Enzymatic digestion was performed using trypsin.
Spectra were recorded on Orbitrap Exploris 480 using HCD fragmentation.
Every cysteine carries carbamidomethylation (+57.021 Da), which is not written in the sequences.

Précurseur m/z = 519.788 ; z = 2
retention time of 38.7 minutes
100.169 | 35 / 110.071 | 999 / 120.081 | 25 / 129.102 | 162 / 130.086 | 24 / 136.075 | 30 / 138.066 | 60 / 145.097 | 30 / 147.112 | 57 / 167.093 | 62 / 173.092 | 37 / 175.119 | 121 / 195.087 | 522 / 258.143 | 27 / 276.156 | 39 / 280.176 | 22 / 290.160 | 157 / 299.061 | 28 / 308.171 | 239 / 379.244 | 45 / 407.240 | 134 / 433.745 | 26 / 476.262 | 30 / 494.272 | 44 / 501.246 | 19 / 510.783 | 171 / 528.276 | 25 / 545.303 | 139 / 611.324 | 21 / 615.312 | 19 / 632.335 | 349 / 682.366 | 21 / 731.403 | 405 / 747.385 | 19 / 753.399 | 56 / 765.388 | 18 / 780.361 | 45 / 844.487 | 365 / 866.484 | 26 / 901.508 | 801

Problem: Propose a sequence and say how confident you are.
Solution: HGLVSPSSVR - 99%

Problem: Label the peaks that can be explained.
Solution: 110.071 -> immonium H, 167.093 -> a2, 175.119 -> y1, 195.087 -> b2, 280.176 -> a3, 290.160 -> b3-H2O, 308.171 -> b3, 379.244 -> a4, 407.240 -> b4, 476.262 -> b5-H2O, 494.272 -> b5, 510.783 -> precursor-H2O(2+), 528.276 -> y5-NH3, 545.303 -> y5, 615.312 -> y6-NH3, 632.335 -> y6, 731.403 -> y7, 765.388 -> b8, 844.487 -> y8, 901.508 -> y9

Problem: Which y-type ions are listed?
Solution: y1, y5, y6, y7, y8 and y9.

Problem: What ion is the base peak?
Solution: That peak, m/z 110.071, is immonium H: the immonium ion of histidine.